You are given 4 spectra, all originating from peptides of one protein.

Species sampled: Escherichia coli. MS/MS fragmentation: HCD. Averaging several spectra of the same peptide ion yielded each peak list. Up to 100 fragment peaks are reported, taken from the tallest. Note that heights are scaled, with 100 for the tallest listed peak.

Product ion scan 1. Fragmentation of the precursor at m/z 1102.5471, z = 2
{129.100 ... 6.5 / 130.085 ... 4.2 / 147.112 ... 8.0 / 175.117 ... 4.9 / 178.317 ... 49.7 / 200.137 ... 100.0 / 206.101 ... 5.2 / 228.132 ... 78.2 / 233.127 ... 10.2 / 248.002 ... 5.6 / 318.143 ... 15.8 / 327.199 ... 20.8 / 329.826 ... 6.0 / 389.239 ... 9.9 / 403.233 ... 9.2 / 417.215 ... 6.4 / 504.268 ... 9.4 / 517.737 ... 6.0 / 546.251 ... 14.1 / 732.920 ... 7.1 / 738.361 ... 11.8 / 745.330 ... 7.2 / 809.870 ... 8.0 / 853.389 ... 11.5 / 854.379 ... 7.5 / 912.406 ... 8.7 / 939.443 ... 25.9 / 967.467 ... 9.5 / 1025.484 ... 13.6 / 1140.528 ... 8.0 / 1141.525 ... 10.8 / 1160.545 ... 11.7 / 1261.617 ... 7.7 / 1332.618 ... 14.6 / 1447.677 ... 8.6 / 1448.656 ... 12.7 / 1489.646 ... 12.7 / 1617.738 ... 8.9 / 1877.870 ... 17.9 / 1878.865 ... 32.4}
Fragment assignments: 129.10 is y(1)-H2O, 130.09 is y(1)-NH3, 147.11 is y(1), 200.14 is a(2), 228.13 is b(2), 318.14 is internal PYG, 327.20 is b(3), 389.24 is y(3), 417.22 is internal VPYG, 504.27 is y(4), 546.25 is internal PYGID, 738.36 is y(6), 853.39 is y(7), 854.38 is y(7)+i, 939.44 is y(17)(2+), 1160.55 is y(10), 1261.62 is y(11), 1332.62 is y(12), 1447.68 is y(13), 1617.74 is y(15), 1877.87 is y(17), 1878.87 is y(17)+i
Rank 1: NIVPYGIDATGHIDYADLEK
Probability correct: 99%

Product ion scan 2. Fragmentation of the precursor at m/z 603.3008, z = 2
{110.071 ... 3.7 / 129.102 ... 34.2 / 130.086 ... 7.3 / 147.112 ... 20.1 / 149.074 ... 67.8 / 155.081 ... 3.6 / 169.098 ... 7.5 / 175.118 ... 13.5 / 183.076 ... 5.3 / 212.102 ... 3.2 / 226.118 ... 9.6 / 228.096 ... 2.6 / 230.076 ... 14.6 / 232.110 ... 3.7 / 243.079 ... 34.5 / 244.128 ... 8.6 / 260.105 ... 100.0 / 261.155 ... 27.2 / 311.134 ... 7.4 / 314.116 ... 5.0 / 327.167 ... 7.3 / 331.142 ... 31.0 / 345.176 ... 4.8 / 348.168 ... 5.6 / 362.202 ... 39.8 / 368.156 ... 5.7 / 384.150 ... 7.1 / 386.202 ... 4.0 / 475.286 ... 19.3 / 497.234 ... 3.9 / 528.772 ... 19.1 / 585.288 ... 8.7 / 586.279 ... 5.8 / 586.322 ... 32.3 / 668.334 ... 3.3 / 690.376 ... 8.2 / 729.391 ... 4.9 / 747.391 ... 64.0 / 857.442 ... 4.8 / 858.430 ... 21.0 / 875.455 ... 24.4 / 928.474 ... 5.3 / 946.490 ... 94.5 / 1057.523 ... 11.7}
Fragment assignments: 129.10 is y(1)-H2O, 130.09 is y(1)-NH3, 147.11 is y(1), 232.11 is a(2), 243.08 is b(2)-NH3, 244.13 is y(2)-NH3, 260.11 is b(2), 261.16 is y(2), 314.12 is b(3)-NH3, 331.14 is b(3), 345.18 is y(3)-NH3, 362.20 is y(3), 386.20 is internal GSQL, 475.29 is y(4), 528.77 is y(10)-H2O(2+), 586.32 is y(5)-NH3, 690.38 is y(6), 729.39 is y(7)-H2O, 747.39 is y(7), 857.44 is y(8)-H2O, 858.43 is y(8)-NH3, 875.46 is y(8), 928.47 is y(9)-H2O, 946.49 is y(9), 1057.52 is y(10)-NH3
Rank 1: MQAQGSQLTNK
Probability correct: 99%

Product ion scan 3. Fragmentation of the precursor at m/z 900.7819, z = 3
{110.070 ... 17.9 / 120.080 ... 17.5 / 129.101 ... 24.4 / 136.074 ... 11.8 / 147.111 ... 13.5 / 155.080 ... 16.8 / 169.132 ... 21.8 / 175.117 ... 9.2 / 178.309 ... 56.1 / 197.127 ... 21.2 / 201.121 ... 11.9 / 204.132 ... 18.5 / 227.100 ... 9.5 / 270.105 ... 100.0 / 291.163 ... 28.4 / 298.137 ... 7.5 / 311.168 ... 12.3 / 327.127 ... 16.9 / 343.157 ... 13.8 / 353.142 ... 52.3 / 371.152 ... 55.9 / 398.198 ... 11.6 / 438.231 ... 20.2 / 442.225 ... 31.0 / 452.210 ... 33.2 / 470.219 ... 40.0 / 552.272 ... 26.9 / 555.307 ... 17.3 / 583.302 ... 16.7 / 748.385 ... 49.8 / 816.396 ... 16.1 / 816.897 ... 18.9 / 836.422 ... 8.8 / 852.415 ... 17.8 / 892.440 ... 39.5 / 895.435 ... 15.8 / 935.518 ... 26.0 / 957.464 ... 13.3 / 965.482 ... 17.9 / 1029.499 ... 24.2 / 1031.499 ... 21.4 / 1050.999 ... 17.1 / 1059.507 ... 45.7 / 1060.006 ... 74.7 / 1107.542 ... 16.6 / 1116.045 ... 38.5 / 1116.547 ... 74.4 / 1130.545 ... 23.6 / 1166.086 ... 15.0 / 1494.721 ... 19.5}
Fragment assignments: 110.07 is immonium H, 120.08 is immonium F, 129.10 is y(1)-H2O, 147.11 is y(1), 155.08 is b(2), 169.13 is internal PV-CO, 197.13 is internal PV, 201.12 is internal TV, 204.13 is y(2), 270.11 is b(3), 291.16 is y(3), 311.17 is internal PVN, 343.16 is a(4), 353.14 is b(4)-H2O, 371.15 is b(4), 398.20 is internal SPVN, 438.23 is y(4), 442.23 is a(5), 452.21 is b(5)-H2O, 470.22 is b(5), 552.27 is y(5), 555.31 is a(6), 583.30 is b(6), 748.39 is y(7), 816.40 is y(16)(2+), 816.90 is y(16)(2+)+i, 892.44 is y(9), 965.48 is y(19)(2+), 1029.50 is y(10), 1051.00 is y(21)-NH3(2+), 1059.51 is y(21)(2+), 1060.01 is y(21)(2+)+i, 1107.54 is y(22)-NH3(2+), 1116.05 is y(22)(2+), 1116.55 is y(22)(2+)+i, 1130.55 is y(11), 1494.72 is y(15)
Rank 1: PGDTVLGMNLAHGGHLTHGSPVNFSGK
Probability correct: 99%

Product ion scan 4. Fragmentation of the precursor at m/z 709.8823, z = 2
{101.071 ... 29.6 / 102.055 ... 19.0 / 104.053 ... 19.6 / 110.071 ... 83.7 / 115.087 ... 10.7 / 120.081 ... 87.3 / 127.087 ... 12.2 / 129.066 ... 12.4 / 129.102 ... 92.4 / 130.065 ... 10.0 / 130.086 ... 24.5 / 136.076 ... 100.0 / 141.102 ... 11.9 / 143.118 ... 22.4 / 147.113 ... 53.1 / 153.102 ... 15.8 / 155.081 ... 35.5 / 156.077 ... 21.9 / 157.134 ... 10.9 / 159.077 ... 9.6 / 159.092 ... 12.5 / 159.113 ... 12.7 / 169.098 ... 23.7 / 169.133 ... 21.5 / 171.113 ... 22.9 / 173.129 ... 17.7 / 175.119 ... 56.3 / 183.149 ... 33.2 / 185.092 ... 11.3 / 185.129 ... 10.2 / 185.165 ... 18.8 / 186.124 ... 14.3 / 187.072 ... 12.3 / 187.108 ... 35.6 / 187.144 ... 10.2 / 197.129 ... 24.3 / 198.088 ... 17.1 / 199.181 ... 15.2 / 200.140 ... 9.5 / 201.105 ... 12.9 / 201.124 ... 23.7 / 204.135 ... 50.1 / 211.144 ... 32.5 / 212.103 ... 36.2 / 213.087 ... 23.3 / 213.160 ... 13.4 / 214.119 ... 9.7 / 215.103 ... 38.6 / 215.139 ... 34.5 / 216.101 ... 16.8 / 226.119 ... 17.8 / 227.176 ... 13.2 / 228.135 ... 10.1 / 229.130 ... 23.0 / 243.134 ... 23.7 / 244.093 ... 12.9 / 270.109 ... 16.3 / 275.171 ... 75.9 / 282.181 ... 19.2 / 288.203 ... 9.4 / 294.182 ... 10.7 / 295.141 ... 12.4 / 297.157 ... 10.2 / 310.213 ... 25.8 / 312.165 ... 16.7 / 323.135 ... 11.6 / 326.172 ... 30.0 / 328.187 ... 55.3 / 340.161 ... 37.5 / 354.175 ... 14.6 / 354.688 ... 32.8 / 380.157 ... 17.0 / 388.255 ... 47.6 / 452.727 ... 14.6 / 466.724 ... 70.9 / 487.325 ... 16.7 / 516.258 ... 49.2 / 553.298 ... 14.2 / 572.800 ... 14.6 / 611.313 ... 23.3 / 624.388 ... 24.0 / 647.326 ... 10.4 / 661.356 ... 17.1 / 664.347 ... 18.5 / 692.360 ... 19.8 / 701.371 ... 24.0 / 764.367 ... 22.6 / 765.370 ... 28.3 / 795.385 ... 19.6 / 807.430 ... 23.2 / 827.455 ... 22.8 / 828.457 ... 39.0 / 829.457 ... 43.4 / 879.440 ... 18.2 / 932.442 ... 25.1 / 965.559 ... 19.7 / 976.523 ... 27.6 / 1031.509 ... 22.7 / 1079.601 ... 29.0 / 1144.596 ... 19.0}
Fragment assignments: 101.07 is immonium Q, 104.05 is immonium M, 110.07 is immonium H, 127.09 is a(2), 129.10 is y(1)-H2O, 130.09 is y(1)-NH3, 147.11 is y(1), 155.08 is b(2), 186.12 is y(2)-H2O, 187.11 is y(2)-NH3, 204.14 is y(2), 212.10 is b(3), 275.17 is y(3), 312.17 is a(4), 323.14 is b(4)-NH3, 340.16 is b(4), 380.16 is b(5)-NH3, 388.26 is y(4), 466.72 is b(10)(2+), 487.33 is y(5), 516.26 is b(11)(2+), 572.80 is b(12)(2+), 624.39 is y(6), 661.36 is y(14)(2+), 664.35 is b(8), 701.37 is p-NH3(2+), 795.39 is b(9), 932.44 is b(10), 965.56 is y(9), 1031.51 is b(11), 1079.60 is y(11), 1144.60 is b(12)
Rank 1: PGGQGGPLMHVIAGK
Probability correct: 99%

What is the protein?
Serine hydroxymethyltransferase (glyA, P0A825).

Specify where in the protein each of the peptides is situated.
MQAQGSQLTNK (44-54), PGDTVLGMNLAHGGHLTHGSPVNFSGK (112-138), NIVPYGIDATGHIDYADLEK (141-160), PGGQGGPLMHVIAGK (258-272).

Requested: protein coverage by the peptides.
That is 73 of 417 residues, so 18%.